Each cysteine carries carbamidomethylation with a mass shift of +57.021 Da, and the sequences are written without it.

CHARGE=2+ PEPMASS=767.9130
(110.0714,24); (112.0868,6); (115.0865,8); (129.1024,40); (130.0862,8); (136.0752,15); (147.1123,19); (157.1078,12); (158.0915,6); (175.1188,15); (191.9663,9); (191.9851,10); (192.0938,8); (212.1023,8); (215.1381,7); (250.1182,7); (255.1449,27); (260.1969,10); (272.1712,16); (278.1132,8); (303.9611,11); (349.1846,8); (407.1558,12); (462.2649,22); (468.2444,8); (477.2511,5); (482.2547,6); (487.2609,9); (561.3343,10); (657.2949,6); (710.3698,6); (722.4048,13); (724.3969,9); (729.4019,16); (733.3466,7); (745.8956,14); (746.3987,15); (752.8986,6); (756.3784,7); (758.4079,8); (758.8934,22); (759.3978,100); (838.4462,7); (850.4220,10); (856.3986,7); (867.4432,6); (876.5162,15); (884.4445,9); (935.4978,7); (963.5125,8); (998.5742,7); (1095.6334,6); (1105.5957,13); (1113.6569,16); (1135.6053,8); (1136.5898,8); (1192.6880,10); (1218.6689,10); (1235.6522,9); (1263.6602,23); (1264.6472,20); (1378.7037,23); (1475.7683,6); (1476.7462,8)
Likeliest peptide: RCLYASVLTAQPR, confident, 99%
Modified residues: only the fixed ones; Explained intensity: 41%; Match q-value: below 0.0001; From protein: Elongation factor 2 (Eef2, P58252); Observed mass: 1533.811 Da
Peaks accounted for:
* 112.0868 = immonium R-17
* 136.0752 = immonium Y
* 157.1078 = y1-18
* 158.0915 = y1-17
* 175.1188 = y1
* 255.1449 = y2-17
* 272.1712 = y2
* 482.2547 = b8^2
* 733.3466 = b6-18
* 758.8934 = precursor-18^2
* 759.3978 = precursor-17^2
* 850.4220 = b7
* 963.5125 = b8
* 1105.5957 = y10
* 1135.6053 = b10
* 1218.6689 = y11
* 1235.6522 = a11
* 1263.6602 = b11
* 1378.7037 = y12

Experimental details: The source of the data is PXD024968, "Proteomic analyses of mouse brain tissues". Sample source (organism): Mus musculus. The peptides result from digestion with trypsin. Spectra were acquired by HCD fragmentation; the instrument was Q Exactive HF.